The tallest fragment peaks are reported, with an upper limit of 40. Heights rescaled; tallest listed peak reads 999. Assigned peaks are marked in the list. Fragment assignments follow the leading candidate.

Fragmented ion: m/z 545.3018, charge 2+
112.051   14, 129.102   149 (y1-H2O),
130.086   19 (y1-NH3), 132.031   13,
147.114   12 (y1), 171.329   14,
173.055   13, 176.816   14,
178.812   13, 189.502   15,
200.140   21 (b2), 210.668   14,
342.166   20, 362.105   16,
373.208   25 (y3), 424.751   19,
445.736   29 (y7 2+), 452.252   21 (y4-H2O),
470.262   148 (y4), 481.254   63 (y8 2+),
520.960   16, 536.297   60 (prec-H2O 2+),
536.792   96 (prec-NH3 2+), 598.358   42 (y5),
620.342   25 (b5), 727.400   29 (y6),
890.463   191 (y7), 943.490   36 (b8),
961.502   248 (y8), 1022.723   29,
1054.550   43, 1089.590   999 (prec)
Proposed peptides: {"KAYEKPPEK": 0.99}
Elemental formula: C50H80N12O15; Calculated monoisotopic mass: 1088.5866 Da; Explained intensity: 90%; Bond coverage: 7 of 8; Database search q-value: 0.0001; Protein match: Interleukin enhancer-binding factor 2 (ILF2, Q12905); Position in protein: 356-364; Organism: Homo sapiens; Measured neutral mass: 1088.589 Da; Order not shown by the fragments: P7-E8

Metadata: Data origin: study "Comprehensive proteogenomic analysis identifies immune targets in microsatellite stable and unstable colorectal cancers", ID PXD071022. Organism(s): Homo sapiens. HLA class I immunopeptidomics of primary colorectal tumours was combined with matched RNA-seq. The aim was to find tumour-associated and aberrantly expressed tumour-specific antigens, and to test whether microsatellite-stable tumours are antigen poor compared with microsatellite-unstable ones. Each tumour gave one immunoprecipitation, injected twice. Sample conditions: material: primary tumor tissue (sigmoid colon); clinical group: colon adenocarcinoma; extract: HLA class I peptides (W6/32 immunoprecipitation). The workflow contained no protease digestion step. Instrument for these spectra: Orbitrap Ascend.